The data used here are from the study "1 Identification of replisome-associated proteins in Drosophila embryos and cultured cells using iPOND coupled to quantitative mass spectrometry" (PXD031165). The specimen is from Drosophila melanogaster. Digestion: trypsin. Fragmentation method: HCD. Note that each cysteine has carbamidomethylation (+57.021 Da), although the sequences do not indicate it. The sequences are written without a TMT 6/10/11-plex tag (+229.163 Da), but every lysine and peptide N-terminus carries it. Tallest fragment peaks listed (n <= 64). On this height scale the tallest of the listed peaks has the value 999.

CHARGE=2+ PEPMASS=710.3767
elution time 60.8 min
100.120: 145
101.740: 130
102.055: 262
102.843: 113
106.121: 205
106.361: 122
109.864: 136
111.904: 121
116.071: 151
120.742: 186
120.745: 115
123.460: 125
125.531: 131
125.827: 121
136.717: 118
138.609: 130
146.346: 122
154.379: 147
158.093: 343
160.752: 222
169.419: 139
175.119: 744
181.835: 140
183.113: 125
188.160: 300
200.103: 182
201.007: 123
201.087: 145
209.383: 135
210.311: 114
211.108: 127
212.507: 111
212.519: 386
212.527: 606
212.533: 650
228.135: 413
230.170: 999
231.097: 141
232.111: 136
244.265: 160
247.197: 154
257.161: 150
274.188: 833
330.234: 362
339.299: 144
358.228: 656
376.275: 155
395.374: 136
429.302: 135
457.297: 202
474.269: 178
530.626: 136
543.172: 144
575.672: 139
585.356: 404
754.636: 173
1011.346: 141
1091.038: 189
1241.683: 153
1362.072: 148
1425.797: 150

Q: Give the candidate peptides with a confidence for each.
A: QVQMTEAEVR
Confidence: near certain

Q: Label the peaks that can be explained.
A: 175.119 [y1] | 274.188 [y2] | 474.269 [y4] | 358.228 [b1] | 457.297 [b2] | 585.356 [b3] | 158.093 [y1-NH3] | 257.161 [y2-NH3] | 330.234 [a1] | 429.302 [a2] | 102.055 [imm. E] | 230.170 [intact tag]